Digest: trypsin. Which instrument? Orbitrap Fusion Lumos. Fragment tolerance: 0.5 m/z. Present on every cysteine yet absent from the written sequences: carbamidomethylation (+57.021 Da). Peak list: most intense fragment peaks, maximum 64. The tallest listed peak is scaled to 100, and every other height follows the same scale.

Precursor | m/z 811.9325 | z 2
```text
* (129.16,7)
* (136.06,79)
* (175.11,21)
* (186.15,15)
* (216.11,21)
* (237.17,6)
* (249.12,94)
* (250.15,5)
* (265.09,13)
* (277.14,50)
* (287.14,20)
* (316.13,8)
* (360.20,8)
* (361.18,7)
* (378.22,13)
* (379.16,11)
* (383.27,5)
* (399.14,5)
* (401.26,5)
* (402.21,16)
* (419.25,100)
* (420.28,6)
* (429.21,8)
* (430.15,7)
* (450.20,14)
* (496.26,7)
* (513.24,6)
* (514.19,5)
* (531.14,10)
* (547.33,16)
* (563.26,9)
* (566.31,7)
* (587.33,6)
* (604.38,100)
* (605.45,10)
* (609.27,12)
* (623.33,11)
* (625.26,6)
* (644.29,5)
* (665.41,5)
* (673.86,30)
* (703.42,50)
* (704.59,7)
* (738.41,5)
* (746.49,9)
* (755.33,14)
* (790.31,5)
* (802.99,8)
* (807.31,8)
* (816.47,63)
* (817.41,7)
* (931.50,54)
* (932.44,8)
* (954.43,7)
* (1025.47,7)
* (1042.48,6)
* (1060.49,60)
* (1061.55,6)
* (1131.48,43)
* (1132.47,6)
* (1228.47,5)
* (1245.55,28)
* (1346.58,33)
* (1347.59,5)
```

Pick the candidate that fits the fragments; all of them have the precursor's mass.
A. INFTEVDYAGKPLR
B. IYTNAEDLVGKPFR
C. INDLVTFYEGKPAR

The answer is B. Matched fragment ions of the b and y series: 6 for A, 20 for B and 3 for C.

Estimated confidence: confident, 99%
Peak assignments:
m/z 136.06: immonium Y
m/z 175.11: y1
m/z 249.12: a2
m/z 277.14: b2
m/z 360.20: b3-H2O
m/z 378.22: b3
m/z 401.26: y3-H2O
m/z 402.21: y3-NH3
m/z 419.25: y3
m/z 420.28: y3 iso1
m/z 531.14: y9^2
m/z 547.33: y4
m/z 563.26: b5
m/z 566.31: y10^2
m/z 587.33: y5-NH3
m/z 604.38: y5
m/z 605.45: y5 iso1
m/z 623.33: y11^2
m/z 673.86: y12^2
m/z 703.42: y6
m/z 704.59: y6 iso1
m/z 746.49: y13-H2O^2
m/z 755.33: y13^2
m/z 790.31: b7-NH3
m/z 802.99: p-H2O^2
m/z 807.31: b7
m/z 816.47: y7
m/z 817.41: y7 iso1
m/z 931.50: y8
m/z 932.44: y8 iso1
m/z 1042.48: y9-H2O
m/z 1060.49: y9
m/z 1061.55: y9 iso1
m/z 1131.48: y10
m/z 1132.47: y10 iso1
m/z 1245.55: y11
m/z 1346.58: y12
m/z 1347.59: y12 iso1